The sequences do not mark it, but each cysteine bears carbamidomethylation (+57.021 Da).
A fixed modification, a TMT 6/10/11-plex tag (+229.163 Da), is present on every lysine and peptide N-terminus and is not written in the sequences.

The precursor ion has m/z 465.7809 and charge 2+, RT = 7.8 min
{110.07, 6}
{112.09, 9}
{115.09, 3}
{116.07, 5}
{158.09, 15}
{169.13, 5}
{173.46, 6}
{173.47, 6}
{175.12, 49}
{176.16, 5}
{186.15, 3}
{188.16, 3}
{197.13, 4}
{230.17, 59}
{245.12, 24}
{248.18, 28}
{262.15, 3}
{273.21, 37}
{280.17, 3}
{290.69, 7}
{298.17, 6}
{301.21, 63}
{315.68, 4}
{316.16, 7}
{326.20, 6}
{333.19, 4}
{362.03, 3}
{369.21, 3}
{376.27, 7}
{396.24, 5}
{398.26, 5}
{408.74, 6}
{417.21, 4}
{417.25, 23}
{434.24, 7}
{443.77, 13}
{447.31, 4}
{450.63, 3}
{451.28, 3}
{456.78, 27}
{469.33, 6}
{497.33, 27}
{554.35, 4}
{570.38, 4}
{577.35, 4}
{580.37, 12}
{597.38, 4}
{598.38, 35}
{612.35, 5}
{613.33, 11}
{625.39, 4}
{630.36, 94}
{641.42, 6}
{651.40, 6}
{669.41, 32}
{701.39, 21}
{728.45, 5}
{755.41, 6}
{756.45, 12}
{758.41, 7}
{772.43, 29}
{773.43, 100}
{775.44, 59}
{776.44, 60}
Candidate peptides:
* APVTASR (confidence 99%)
Precursor mass error: -2.7 ppm
Share of listed intensity explained: 57%
Backbone bonds with an ion: 6 of 6
From protein: Thymidylate kinase (CTHT_0050470, G0SD19)
Species: Chaetomium thermophilum
Observed mass: 929.547 Da
Peak identities: 175.12 is y1, 262.15 is y2, 333.19 is y3, 434.24 is y4, 630.36 is y6, 315.68 is y6^2, 301.21 is b1, 398.26 is b2, 497.33 is b3, 598.38 is b4, 669.41 is b5, 756.45 is b6, 158.09 is y1-NH3, 245.12 is y2-NH3, 316.16 is y3-NH3, 417.21 is y4-NH3, 612.35 is y6-H2O, 613.33 is y6-NH3, 580.37 is b4-H2O, 651.40 is b5-H2O, 273.21 is a1, 469.33 is a3, 570.38 is a4, 641.42 is a5, 728.45 is a6, 456.78 is p-H2O^2, 169.13 is int(PV-CO), 197.13 is int(PV), 280.17 is int(PVT-H2O), 298.17 is int(PVT), 369.21 is int(PVTA), 112.09 is R-NH3 immonium, 230.17 is whole tag

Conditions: Material from Thermochaetoides thermophila was analysed. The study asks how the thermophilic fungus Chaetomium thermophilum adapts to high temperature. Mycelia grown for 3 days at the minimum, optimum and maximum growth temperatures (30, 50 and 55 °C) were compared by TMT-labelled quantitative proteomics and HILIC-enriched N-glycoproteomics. Experimental condition: strain: CGMCC 3.17990; material: mycelium; medium: CCM medium; time: 3 days growth; temperature: 30, 50 and 55 °C mixed in one TMT set; fraction: 13. The proteins had been digested by trypsin. Fragmentation: HCD; instrument: Q Exactive Plus.